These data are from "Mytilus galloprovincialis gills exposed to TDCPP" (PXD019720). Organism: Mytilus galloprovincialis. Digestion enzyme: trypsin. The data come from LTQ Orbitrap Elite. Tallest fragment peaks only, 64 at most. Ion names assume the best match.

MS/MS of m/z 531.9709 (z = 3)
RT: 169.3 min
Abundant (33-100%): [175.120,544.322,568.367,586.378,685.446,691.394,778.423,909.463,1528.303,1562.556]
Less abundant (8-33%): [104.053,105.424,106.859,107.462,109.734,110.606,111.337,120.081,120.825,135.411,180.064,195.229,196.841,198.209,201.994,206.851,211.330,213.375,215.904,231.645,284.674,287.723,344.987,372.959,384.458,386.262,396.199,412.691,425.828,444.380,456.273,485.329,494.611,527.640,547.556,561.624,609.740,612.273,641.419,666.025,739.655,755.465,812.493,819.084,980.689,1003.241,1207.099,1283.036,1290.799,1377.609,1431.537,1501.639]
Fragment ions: y1 at 175.120 | y4 at 544.322 | y5 at 691.394 | y6 at 778.423 | y7 at 909.463 | b2 at 386.262 | b3 at 485.329 | b4 at 586.378 | b5 at 685.446 | b4-H2O at 568.367 | Imm-M at 104.053 | Imm-F at 120.081
Rank 1: [TMT6plex]-VGVTVMSFIQQR [0.99]
Mods: a TMT 6/10/11-plex tag on the N-terminus; Molecular formula: C68[13C]4H121N18[15N]O19S; Error: -0.2 ppm; Matched intensity: 32%; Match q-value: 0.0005; Residues the ladder does not order: V1-G2, I9-Q11